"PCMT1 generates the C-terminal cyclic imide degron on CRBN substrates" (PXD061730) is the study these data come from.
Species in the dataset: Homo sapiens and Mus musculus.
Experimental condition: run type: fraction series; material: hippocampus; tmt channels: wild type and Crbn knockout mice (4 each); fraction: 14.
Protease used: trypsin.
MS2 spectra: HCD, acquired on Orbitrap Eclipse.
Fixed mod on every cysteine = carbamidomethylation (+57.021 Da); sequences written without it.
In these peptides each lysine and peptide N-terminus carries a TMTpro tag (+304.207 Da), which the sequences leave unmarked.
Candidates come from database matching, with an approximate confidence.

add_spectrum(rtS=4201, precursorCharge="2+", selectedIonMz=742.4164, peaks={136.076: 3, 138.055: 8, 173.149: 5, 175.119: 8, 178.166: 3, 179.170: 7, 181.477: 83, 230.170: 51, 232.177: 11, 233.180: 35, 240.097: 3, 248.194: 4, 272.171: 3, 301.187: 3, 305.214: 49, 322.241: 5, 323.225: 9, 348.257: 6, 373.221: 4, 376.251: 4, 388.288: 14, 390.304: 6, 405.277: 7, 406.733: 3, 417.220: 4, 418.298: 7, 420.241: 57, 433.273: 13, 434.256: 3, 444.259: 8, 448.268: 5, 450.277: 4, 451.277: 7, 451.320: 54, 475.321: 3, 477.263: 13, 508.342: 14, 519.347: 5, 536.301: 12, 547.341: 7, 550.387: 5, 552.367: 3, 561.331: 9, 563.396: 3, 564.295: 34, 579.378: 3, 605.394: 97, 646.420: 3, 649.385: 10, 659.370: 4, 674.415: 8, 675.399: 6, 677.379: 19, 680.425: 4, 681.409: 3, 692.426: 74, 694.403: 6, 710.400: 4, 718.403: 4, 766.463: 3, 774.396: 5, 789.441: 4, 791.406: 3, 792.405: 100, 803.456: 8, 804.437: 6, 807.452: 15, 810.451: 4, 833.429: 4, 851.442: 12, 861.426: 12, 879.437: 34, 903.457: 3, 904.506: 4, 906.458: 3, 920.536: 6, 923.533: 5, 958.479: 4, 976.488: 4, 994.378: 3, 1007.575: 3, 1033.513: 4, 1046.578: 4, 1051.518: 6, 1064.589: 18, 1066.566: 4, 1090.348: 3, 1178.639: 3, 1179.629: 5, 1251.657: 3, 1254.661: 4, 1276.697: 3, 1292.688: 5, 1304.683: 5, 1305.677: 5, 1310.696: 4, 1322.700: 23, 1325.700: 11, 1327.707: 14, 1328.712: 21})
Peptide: N(+0.98)GSLDSPGK
Posterior probability: 99%
Molecular formula: C51[13C]14H108N12[15N]4O22; Share of listed intensity explained: 54%; Backbone bonds with an ion: 8 of 8; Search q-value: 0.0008
Fragment assignments:
* 305.214 = tag ion
* 420.241 = b1
* 451.320 = y1
* 477.263 = b2
* 508.342 = y2
* 536.301 = a3
* 564.295 = b3
* 605.394 = y3
* 649.385 = a4
* 659.370 = b4-H2O
* 674.415 = y4-H2O
* 675.399 = y4-NH3
* 677.379 = b4
* 692.426 = y4
* 774.396 = b5-H2O
* 789.441 = y5-H2O
* 792.405 = b5
* 807.452 = y5
* 851.442 = a6
* 861.426 = b6-H2O
* 879.437 = b6
* 920.536 = y6
* 958.479 = b7-H2O
* 976.488 = b7
* 1007.575 = y7
* 1033.513 = b8
* 1046.578 = y8-H2O
* 1064.589 = y8